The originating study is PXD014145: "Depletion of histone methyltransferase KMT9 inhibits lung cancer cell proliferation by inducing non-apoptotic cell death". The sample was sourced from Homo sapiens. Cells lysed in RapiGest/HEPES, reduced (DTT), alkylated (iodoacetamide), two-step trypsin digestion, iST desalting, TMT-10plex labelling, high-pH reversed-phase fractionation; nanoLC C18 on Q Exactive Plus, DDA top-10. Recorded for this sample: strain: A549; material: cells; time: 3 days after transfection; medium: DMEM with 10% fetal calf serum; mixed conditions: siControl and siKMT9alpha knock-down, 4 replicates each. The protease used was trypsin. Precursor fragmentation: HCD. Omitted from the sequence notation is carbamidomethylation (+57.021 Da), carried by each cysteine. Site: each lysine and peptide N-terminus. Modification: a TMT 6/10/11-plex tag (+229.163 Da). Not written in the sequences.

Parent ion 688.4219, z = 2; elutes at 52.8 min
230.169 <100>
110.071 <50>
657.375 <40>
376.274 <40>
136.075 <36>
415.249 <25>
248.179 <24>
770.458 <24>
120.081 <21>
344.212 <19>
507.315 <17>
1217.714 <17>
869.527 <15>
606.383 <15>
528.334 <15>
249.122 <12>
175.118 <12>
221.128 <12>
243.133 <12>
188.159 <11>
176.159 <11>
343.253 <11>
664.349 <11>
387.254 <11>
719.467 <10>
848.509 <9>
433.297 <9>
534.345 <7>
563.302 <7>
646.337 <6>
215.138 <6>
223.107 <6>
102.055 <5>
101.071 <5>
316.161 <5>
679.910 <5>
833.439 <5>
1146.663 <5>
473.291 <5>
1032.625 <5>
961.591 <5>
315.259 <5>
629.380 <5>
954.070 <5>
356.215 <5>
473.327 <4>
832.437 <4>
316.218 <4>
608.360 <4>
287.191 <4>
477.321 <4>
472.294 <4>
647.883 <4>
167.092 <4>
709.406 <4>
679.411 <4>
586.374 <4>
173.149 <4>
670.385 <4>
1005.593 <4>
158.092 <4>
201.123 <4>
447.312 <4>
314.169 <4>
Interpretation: NALEIVMK
Conf.: 99%
Chemical formula: C56[13C]8H112N12[15N]2O16S
Precursor mass error: -1.3 ppm
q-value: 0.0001
Source protein: Protein strawberry notch homolog 1 (SBNO1, A3KN83)
Taxon: Homo sapiens
Order not shown by the fragments: none
Identified fragments:
ion	m/z
cleaved tag	230.169
b4	657.375
y1	376.274
b2	415.249
b5	770.458
b1	344.212
y2	507.315
b6	869.527
y3	606.383
b3	528.334
a2	387.254
y4	719.467
y5	848.509
imm. E	102.055
p-NH3^2+	679.910
y7	1032.625
y6	961.591
a4	629.380
internal-LEI	356.215
a1	316.218
y6-H2O^2+	472.294
p-H2O^2+	679.411
internal-ALE	314.169